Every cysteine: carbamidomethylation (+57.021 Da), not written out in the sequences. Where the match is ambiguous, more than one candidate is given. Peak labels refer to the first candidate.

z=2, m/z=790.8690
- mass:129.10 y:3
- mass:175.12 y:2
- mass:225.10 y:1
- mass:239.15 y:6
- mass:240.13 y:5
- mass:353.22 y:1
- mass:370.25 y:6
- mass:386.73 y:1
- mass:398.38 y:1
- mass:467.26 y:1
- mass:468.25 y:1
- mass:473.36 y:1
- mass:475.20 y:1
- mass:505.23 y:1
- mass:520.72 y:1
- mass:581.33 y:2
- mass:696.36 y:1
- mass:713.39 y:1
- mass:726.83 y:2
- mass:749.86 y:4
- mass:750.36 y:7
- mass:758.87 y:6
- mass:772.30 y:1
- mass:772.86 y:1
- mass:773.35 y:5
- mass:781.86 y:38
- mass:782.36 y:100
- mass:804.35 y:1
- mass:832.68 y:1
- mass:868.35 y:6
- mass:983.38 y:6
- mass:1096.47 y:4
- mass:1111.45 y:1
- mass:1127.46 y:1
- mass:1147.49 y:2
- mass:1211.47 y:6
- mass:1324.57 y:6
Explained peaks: y1 +R at 175.12, y4 +NSE at 505.23, y7 +SM(ox)E at 868.35, y8 +D at 983.38, y9 +L at 1096.47, y10 +D at 1211.47, y11 +I at 1324.57, y12++ +K at 726.83, b3 +QKI at 370.25, b6 +DLD at 713.39, y7-CH4SO at 804.35, y10-CH4SO at 1147.49, b2-H2O at 239.15, b2-NH3 at 240.13, b3-NH3 at 353.22, b4-H2O at 467.26, b4-NH3 at 468.25, b5-NH3 at 581.33, b6-NH3 at 696.36, precursor-CH4SO++ at 758.87, precursor-H2O++ at 781.86, precursor-NH3++ at 782.36
Rank 1: QKIDLDSM(ox)ENSER
Confidence: high, 99%
Chemical formula: C62H105N19O27S | Theoretical neutral mass: 1579.7148 Da | Backbone bonds with an ion: 8 of 12 | Protein match: Centromere protein H (CENPH, Q9H3R5) | Location: 182-194 | Residues the ladder does not order: S7-E9, N10-E12

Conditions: Source organism: Homo sapiens. Protease: trypsin. Spectra were acquired by HCD fragmentation.